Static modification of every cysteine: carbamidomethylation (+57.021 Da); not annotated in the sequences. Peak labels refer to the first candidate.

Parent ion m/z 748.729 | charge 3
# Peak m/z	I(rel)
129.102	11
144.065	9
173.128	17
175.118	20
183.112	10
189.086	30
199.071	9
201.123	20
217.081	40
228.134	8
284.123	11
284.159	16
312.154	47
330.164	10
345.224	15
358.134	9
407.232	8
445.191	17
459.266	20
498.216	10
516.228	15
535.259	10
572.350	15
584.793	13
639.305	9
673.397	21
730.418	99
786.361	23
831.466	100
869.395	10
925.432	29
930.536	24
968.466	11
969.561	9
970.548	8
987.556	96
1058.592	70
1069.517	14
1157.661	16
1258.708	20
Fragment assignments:
mz,ion
175.12,y1 +R
345.22,y3 +GI
459.27,y4 +N
572.35,y5 +L
673.40,y6 +T
730.42,y7 +G
831.47,y8 +T
930.54,y9 +V
987.56,y10 +G
1058.59,y11 +A
1157.66,y12 +V
1258.71,y13 +T
217.08,b2 +DT
330.16,b3 +I
445.19,b4 +D
516.23,b5 +A
786.36,b8 +GNV
407.23,y8-H2O++
199.07,b2-H2O
312.15,b3-H2O
498.22,b5-H2O
869.40,b9-H2O
968.47,b10-H2O
1069.52,b11-H2O
189.09,a2
173.13,VT-CO internal
183.11,VT-H2O internal
201.12,VT internal
228.13,LN internal
358.13,DAGN internal
Best match: DTIDAGNVTVTVAGVTGTLNGIR
Match probability: 99%
Chemical formula: C94H162N28O35 | Calculated monoisotopic mass: 2243.1757 Da | Bond coverage: 17 of 22 | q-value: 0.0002 | Species: Nitrososphaera viennensis | Precursor neutral mass: 2243.165 Da | Order not fixed by the main ion series: D1-T2, G6-V8, T9-V10, G21-I22

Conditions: Species: Nitrososphaera viennensis EN76. Experimental condition: strain: EN76; material: membrane protein complex (ammonia monooxygenase band); treatment: DSSO cross-linking; medium: freshwater medium with ammonium chloride and pyruvate, continuous culture; extract: DDM membrane extract, BN-PAGE band 7. Protease: trypsin. These are HCD spectra acquired on Q Exactive HF.